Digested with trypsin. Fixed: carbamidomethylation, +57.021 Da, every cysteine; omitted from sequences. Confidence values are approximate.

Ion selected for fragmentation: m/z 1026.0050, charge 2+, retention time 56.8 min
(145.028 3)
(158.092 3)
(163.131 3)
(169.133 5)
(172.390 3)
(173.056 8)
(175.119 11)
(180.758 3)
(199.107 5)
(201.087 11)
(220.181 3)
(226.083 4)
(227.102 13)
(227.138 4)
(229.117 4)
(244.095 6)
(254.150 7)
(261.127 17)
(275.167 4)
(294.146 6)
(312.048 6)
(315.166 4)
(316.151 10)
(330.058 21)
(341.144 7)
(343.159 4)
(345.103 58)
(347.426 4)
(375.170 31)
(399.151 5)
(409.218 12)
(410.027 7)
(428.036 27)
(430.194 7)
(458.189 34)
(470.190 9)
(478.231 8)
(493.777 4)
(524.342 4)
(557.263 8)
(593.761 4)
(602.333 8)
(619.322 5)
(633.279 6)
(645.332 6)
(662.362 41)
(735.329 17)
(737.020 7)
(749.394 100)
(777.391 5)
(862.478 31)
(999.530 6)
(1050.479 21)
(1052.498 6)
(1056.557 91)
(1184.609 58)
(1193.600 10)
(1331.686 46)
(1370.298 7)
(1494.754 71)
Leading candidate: DGGDLVYFQGHISPGVYAR (secure, 99%)
PTMs: none
Chemical formula: C93H135N25O28
Calculated mass: 2049.9908 Da
Mass error: +2.2 ppm
Explained intensity: 66%
Neutral mass: 2049.995 Da
Assignments:
- 175.119: y1 +R
- 409.218: y3 +YA
- 662.362: y6 +PGV
- 749.394: y7 +S
- 862.478: y8 +I
- 999.530: y9 +H
- 1056.557: y10 +G
- 1184.609: y11 +Q
- 1331.686: y12 +F
- 1494.754: y13 +Y
- 173.056: b2 +DG
- 345.103: b4 +GD
- 458.189: b5 +L
- 557.263: b6 +V
- 158.092: y1-NH3
- 645.332: y6-NH3
- 735.329: b14-NH3^2
- 430.194: a5
- 229.117: internal DL
- 254.150: internal PGV
- 343.159: internal GGDL